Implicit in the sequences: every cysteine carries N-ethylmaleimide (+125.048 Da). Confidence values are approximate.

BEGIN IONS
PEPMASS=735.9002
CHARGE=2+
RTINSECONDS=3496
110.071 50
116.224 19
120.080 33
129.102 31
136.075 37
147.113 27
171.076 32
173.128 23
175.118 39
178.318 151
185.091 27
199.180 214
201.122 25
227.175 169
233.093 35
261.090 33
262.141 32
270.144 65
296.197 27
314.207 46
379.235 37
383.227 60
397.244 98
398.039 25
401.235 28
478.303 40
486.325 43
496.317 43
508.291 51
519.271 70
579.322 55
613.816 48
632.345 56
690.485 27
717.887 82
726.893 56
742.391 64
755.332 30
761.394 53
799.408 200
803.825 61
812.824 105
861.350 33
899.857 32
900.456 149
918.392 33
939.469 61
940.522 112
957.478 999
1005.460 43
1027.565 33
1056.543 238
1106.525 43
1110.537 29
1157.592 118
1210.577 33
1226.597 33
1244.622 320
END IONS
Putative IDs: {"LLSTVGTGYAYVAR": 0.99}
Mods: none; Elemental formula: C67H107N17O20; Theoretical neutral mass: 1469.7878 Da; Precursor mass error: -1.3 ppm; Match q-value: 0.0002; Precursor neutral mass: 1469.786 Da; Order not fixed by the main ion series: Y11-A13
Interpreted peaks: 136.075 is Imm-Y, 173.128 is int(LS-CO), 175.118 is y1+, 199.180 is a2+, 201.122 is int(LS), 227.175 is b2+, 296.197 is b3-H2O+, 314.207 is b3+, 397.244 is b4-H2O+, 401.235 is int(LSTV), 496.317 is b5-H2O+, 508.291 is y4+, 579.322 is y5+, 613.816 is y12-H2O++, 726.893 is prec-H2O++, 742.391 is y6+, 799.408 is y7+, 900.456 is y8+, 939.469 is y9-H2O+, 957.478 is y9+, 1056.543 is y10+, 1157.592 is y11+, 1244.622 is y12+

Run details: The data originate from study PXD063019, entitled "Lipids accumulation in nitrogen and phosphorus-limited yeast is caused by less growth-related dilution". Species in the dataset: Yarrowia lipolytica and Rhodotorula toruloides. The digesting enzyme was trypsin. For these spectra the fragmentation method was HCD.